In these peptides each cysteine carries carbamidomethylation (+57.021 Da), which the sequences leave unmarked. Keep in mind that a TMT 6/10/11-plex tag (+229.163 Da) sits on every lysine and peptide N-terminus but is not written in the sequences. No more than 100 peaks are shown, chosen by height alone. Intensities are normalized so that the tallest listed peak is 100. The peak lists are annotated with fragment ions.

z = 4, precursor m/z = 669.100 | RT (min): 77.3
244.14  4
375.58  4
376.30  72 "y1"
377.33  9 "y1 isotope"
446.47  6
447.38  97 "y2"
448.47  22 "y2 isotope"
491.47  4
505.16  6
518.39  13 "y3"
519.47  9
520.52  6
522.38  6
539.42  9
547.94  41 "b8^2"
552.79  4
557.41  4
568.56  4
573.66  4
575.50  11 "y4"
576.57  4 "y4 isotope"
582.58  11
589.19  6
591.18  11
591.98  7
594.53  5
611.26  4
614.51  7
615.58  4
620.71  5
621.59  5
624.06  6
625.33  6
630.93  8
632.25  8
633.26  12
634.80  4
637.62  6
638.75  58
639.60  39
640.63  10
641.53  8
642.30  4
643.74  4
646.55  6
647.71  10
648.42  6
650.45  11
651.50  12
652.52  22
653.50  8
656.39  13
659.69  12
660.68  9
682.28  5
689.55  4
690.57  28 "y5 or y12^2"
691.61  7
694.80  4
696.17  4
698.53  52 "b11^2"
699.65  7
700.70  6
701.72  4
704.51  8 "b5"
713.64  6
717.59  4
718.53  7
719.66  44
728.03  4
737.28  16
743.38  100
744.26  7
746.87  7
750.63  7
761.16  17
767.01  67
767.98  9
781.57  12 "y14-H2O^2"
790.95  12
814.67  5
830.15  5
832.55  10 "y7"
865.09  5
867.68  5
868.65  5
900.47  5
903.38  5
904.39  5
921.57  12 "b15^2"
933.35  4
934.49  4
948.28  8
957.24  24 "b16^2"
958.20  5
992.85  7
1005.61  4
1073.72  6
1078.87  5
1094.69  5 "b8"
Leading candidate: SSSNVYNLSLTGEM[Oxidation]IAADGAAK
ID confidence: 99%
Share of listed intensity explained: 33% | Protein match: Iron deficiency-induced protein A (idiA, Q31L64) | Location: 177-198 | Species: Synechococcus elongatus

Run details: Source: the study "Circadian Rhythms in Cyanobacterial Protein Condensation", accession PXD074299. Sample species: Synechococcus elongatus PCC 7942 = FACHB-805. The proteins were cleaved with trypsin. The mass spectrometer used was Orbitrap Fusion Lumos, with CID as the fragmentation method. Fragment m/z values are accurate only to about 0.5.